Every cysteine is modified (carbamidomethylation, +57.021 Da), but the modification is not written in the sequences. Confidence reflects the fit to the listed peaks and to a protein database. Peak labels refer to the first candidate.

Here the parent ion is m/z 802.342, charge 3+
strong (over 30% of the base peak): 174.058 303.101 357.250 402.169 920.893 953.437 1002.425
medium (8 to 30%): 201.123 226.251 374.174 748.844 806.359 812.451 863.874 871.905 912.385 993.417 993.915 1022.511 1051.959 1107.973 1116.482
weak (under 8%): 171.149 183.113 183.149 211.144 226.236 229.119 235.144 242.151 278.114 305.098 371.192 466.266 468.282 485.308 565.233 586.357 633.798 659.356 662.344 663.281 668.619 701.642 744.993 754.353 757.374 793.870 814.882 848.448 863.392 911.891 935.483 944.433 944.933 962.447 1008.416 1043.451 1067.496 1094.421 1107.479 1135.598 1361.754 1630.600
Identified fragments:
| m/z | ion |
|---|---|
| 1002.43 | y_16(2+) |
| 303.10 | b_2 |
| 174.06 | b_1 |
| 920.89 | y_15(2+) |
| 402.17 | b_3 |
| 953.44 | y_16-H3PO4(2+) |
| 357.25 | y_3 |
| 1051.96 | y_17(2+) |
| 871.91 | y_15-H3PO4(2+) |
| 863.87 | y_14(2+) |
| 812.45 | y_7 |
| 201.12 | EV-CO internal |
| 374.17 | a_3 |
| 993.92 | y_16-NH3(2+) |
| 806.36 | y_13(2+) |
| 1116.48 | y_18(2+) |
| 1107.97 | y_18-NH3(2+) |
| 748.84 | y_12(2+) |
| 993.42 | y_16-H2O(2+) |
| 912.39 | y_15-NH3(2+) |
| 183.15 | PI-CO internal |
| 633.80 | y_10(2+) |
| 668.62 | y_16(3+) |
| 586.36 | y_5 |
| 1043.45 | y_17-NH3(2+) |
| 757.37 | y_13-H3PO4(2+) |
| 229.12 | EV internal |
| 1107.48 | y_18-H2O(2+) |
| 1067.50 | y_18-H3PO4(2+) |
| 278.11 | YN internal |
| 211.14 | PI internal |
| 701.64 | y_17(3+) |
| 485.31 | y_4 |
| 814.88 | y_14-H3PO4(2+) |
| 468.28 | y_4-NH3 |
| 911.89 | y_15-H2O(2+) |
| 565.23 | b_4 |
ID: (ac)-MEVYNDDTEMRS(ph)PETQPIK [0.98]
Theoretical neutral mass: 2403.9964 Da
Share of listed intensity explained: 82%
Backbone bonds with an ion: 12 of 18
Source protein: Zinc finger BED domain-containing protein DAYSLEEPER (HAT, Q9M2N5)
Location: 1-19
Measured neutral mass: 2404.004 Da
Order not fixed by the main ion series: T8-E9, M10-S12, P13-E14, P17-K19

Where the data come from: Source species: Arabidopsis thaliana. Sample conditions: strain: Col-0; genotype: wild type; material: root; treatment: abscisic acid (ABA); dose: 50 µM; time: 0 min; extract: phosphopeptide enrichment (HAMMOC). The protein sample was treated with trypsin for digestion. Fragment spectra were generated by HCD and measured on Q Exactive.